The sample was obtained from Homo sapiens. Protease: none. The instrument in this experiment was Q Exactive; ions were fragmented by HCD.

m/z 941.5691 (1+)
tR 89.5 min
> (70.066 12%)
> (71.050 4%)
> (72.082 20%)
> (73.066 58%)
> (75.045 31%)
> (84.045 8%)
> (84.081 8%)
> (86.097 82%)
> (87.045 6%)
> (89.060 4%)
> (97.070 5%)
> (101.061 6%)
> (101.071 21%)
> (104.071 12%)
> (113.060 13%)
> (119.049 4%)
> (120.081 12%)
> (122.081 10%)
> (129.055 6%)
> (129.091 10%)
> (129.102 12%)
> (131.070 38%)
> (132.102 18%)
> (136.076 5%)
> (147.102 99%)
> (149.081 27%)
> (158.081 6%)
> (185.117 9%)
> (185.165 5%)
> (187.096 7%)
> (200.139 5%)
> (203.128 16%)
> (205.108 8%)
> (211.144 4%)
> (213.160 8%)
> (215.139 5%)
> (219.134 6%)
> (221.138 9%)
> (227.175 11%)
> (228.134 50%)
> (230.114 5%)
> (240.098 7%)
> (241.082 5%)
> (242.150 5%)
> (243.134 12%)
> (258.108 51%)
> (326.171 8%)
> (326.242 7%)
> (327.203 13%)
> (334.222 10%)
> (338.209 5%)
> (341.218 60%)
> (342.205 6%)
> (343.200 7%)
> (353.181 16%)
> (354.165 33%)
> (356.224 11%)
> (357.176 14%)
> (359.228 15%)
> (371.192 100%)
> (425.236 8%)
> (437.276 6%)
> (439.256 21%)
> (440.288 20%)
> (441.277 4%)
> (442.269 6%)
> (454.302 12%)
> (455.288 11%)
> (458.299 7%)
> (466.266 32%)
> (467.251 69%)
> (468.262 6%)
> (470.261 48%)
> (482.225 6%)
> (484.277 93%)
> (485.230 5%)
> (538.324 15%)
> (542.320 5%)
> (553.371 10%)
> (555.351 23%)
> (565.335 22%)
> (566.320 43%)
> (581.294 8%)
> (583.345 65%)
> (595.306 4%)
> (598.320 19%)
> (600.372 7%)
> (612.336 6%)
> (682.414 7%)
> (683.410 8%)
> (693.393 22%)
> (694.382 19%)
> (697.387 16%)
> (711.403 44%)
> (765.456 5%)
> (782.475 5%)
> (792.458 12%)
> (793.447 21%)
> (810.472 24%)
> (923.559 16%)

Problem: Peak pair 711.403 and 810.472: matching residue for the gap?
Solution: It works out to 99.069, which fits valine (V) (residue mass 99.068).

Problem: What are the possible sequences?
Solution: QEILVQVI (firm)

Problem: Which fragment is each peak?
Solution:
y_1+ +I	132.102
y_3+ +QV	359.228
y_4+ +V	458.299
b_2+ +QE	258.108
b_3+ +I	371.192
b_4+ +L	484.277
b_5+ +V	583.345
b_6+ +Q	711.403
b_7+ +V	810.472
y_2-H2O+	213.160
y_3-H2O+	341.218
y_4-H2O+	440.288
b_4-H2O+	466.266
b_4-NH3+	467.251
b_5-H2O+	565.335
b_5-NH3+	566.320
b_6-H2O+	693.393
b_6-NH3+	694.382
b_7-H2O+	792.458
b_7-NH3+	793.447
a_1+	101.071
a_2+	230.114
a_3+	343.200
a_5+	555.351
a_6+	683.410
a_7+	782.475
prec-H2O+	923.559
internal-VQ-CO	200.139
internal-EI-CO	215.139
internal-IL	227.175
internal-VQ	228.134
internal-EI	243.134
internal-ILV	326.242
internal-VQV	327.203
internal-ILVQ	454.302
internal-EILV	455.288
immonium V	72.082
immonium E-H2O	84.045
immonium L/I	86.097

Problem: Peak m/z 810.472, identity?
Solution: The signal at m/z 810.472 is annotated b_7+: the first 7 residues (QEILVQV), charge 1+.

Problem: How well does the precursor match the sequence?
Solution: Taking 941.5666 as the calculated m/z, the error equals +2.6 ppm.